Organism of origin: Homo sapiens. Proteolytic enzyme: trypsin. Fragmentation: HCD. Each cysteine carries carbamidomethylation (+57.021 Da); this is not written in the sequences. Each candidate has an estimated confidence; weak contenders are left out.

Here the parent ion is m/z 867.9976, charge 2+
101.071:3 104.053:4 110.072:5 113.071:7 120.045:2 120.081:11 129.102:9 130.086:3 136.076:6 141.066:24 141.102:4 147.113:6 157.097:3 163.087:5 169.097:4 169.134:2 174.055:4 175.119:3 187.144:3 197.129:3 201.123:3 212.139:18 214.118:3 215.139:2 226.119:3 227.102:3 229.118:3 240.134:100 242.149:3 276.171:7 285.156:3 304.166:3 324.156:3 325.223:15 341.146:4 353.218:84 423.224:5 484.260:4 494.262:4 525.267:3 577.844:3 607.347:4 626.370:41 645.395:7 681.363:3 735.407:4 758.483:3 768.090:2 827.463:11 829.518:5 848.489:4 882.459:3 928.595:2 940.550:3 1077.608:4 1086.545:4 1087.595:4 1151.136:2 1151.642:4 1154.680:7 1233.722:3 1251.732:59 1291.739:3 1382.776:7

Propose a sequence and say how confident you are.
(+43.01)-PVIMPPEVAIGALGSIK
Conf.: 99%
Lower-ranked matches: nothing close

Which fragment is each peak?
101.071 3 none
104.053 4 imm. M
110.072 5 none
113.071 7 a1
120.045 2 none
120.081 11 none
129.102 9 y1-H2O
130.086 3 y1-NH3
136.076 6 none
141.066 24 b1
141.102 4 none
147.113 6 y1
157.097 3 none
163.087 5 none
169.097 4 none
169.134 2 none
174.055 4 none
175.119 3 none
187.144 3 none
197.129 3 none
201.123 3 internal-SI
212.139 18 a2
214.118 3 none
215.139 2 none
226.119 3 none
227.102 3 internal-PE
229.118 3 internal-EV
240.134 100 b2
242.149 3 internal-AIG
276.171 7 none
285.156 3 none
304.166 3 none
324.156 3 internal-PPE
325.223 15 a3
341.146 4 none
353.218 84 b3
423.224 5 internal-PPEV
484.260 4 b4
494.262 4 internal-PPEVA
525.267 3 none
577.844 3 y12++
607.347 4 internal-PPEVAI
626.370 41 y13++
645.395 7 y7
681.363 3 none
735.407 4 none
758.483 3 y8
768.090 2 none
827.463 11 none
829.518 5 y9
848.489 4 none
882.459 3 none
928.595 2 none
940.550 3 none
1077.608 4 none
1086.545 4 none
1087.595 4 none
1151.136 2 none
1151.642 4 none
1154.680 7 y12
1233.722 3 y13-H2O
1251.732 59 y13
1291.739 3 none
1382.776 7 y14

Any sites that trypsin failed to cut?
No missed sites.

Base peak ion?
The identity of the m/z 240.134 peak is b2: the first 2 residues (PV), charge 1+.